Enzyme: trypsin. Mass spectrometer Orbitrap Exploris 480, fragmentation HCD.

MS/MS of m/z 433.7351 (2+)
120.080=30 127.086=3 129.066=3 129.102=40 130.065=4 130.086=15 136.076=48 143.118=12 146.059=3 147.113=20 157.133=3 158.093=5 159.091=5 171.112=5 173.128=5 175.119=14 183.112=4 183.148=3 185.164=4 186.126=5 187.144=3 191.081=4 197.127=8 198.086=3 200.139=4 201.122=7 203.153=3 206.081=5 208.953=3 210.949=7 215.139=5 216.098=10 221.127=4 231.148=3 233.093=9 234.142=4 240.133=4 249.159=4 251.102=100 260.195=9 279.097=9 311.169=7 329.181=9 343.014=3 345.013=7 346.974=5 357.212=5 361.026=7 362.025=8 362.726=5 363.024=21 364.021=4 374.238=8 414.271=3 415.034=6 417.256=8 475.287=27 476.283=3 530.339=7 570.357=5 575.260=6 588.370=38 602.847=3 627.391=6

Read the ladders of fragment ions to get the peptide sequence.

The neutral mass is 865.456 Da for the 2+ precursor at m/z 433.7351.

Reading the y ions from the C-terminus, with water plus a proton (19.018) as the start:
y1 147.113: +128.095 = K
y2 260.195: +113.082 = L/I
y3 374.238: +114.043 = N
y4 475.287: +101.049 = T
y5 588.370: +113.083 = L/I
MH+ - last y ion: 278.09 = a gap that fits D + Y, or F + M, or M + M(+15.99) (order open)

Result: [278.09 Da]LTNLK, incomplete where a mass is shown. L stands for leucine or isoleucine, which have the same mass.

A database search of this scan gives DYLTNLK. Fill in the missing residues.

Gap 278.09 -> DY (278.090)
Calculated mass 865.455 Da; observed 865.456 Da.

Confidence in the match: 98%
What each peak is: 129.10: y1-H2O+; 130.09: y1-NH3+; 136.08: imm Y; 147.11: y1+; 187.14: internal LT-CO; 197.13: internal LT-H2O; 198.09: internal TN-H2O; 215.14: internal LT; 216.10: internal TN; 251.10: a2+; 260.20: y2+; 279.10: b2+; 311.17: internal LTN-H2O; 329.18: internal LTN; 357.21: y3-NH3+; 374.24: y3+; 475.29: y4+; 570.36: y5-H2O+; 588.37: y5+